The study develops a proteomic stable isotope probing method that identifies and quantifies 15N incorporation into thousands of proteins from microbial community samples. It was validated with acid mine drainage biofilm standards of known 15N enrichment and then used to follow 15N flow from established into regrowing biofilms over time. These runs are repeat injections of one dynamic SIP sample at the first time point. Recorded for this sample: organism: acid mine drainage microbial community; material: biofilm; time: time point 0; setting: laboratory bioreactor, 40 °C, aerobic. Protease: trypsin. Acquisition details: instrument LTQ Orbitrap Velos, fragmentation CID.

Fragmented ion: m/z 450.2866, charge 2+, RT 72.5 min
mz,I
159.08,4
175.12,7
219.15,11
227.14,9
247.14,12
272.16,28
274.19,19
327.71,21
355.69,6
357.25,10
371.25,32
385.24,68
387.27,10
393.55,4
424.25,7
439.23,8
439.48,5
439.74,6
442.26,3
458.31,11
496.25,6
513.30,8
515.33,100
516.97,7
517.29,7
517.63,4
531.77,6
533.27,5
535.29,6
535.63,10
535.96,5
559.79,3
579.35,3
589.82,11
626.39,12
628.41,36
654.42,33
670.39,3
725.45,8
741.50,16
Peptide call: SALLGALVR
Assignment confidence: 99%
Other possibilities: none in contention
Theoretical neutral mass: 898.5600 Da | Precursor error: -1.5 ppm | Intensity explained: 66% | Backbone bonds with an ion: 7 of 8 | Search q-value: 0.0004
Labelled peaks:
y5 515.33
b4 385.24
y6 628.41
y7 2+ 371.25
b3 272.16
y2 274.19
y7 741.50
b7 626.39
y4 458.31
a4 357.25
y3 387.27
b8 725.45
b6 513.30
y1 175.12
b5-H2O 424.25
b2 159.08